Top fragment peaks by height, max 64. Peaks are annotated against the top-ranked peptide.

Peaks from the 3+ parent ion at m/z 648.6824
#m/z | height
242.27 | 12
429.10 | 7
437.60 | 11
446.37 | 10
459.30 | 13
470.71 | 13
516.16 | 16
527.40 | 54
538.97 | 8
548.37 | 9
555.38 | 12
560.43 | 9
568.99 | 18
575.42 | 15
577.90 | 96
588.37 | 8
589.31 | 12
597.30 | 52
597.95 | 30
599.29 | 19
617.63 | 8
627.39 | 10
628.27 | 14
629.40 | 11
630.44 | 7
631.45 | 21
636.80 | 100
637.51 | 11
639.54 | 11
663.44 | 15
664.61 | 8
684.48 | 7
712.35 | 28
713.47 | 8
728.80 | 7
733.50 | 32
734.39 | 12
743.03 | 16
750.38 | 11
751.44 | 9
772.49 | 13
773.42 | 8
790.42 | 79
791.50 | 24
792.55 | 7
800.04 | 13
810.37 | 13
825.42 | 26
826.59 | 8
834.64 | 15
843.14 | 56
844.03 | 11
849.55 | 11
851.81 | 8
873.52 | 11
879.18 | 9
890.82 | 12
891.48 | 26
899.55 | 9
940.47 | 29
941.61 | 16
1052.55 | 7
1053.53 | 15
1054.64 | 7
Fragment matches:
ion	m/z
y5	589.31
y7	733.50
y8	790.42
y9	891.48
y9^2	446.37
y11^2	560.43
y16^2	851.81
b5	599.29
b6	712.35
b7	825.42
b8	940.47
b9	1053.53
b9^2	527.40
b10^2	577.90
b16^2	843.14
b17^2	899.55
y14-H2O^2	728.80
b10-H2O^2	568.99
b11-H2O^2	597.30
b6 iso1	713.47
y7 iso1	734.39
y8 iso1	791.50
b7 iso1	826.59
b8 iso1	941.61
b9 iso1	1054.64
Ranked matches:
  IQDIEIIDLTGSGNNTLK	80%
  IQDIEIIDITGSGNNTLK	20%
These differ only by I and L, which have the same mass.

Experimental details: Organisms in this study: Bathymodiolus thermophilus and Bathymodiolus azoricus. The sample: material: gill tissue. Proteins were proteolysed with trypsin. Fragment tolerance: 0.5 m/z.